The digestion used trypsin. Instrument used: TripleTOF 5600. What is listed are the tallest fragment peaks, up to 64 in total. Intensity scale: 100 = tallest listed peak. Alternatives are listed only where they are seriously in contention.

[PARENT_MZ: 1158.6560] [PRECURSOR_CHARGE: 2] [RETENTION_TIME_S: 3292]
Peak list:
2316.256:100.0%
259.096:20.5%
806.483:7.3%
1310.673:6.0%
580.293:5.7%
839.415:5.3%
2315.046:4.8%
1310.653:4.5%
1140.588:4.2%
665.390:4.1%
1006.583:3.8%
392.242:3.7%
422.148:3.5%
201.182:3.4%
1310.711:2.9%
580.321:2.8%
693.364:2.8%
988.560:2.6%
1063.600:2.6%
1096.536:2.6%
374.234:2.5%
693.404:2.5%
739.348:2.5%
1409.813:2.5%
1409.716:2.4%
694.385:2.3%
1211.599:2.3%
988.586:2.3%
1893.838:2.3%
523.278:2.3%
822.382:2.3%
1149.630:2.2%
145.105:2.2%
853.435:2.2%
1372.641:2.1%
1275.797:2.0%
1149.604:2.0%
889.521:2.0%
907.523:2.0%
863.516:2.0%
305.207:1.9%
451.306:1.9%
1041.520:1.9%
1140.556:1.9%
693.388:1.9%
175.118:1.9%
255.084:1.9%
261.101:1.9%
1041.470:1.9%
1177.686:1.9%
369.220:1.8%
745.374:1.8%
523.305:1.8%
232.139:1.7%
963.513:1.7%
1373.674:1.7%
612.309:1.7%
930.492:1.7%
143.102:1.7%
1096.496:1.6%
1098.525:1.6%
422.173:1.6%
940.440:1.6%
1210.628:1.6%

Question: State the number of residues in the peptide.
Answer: Residues: 19.

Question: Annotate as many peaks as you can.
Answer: y1 = 175.118 | y2 = 232.139 | b1 = 392.242 | b2 = 523.278 | b3 = 580.293 | a4 = 665.390 | b4 = 693.388 | b5 = 806.483 | y7-NH3 = 822.382 | y7 = 839.415 | b6-H2O = 889.521 | b6 = 907.523 | y8 = 940.440 | b7-H2O = 988.586 | b7 = 1006.583 | y9 = 1041.520 | b8 = 1063.600 | y10 = 1140.556 | prec-H2O++ = 1149.630 | y12 = 1310.673 | y13 = 1409.716

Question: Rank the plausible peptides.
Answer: [+304.2054]-SMGILTVGIVTTPFSFEGR, 99%

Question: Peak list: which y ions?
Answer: y1, y2, y7, y8, y9, y10, y12 and y13.

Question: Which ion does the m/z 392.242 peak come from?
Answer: Ion b1 is the peak at m/z 392.242: the first residue (S), charge 1+.

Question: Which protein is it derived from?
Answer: Uncharacterized protein (Ahy_A02g005616, A0A445E7R6), residues 240 to 258; number of other genes with the same peptide: 3.

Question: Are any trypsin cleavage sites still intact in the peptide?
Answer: No.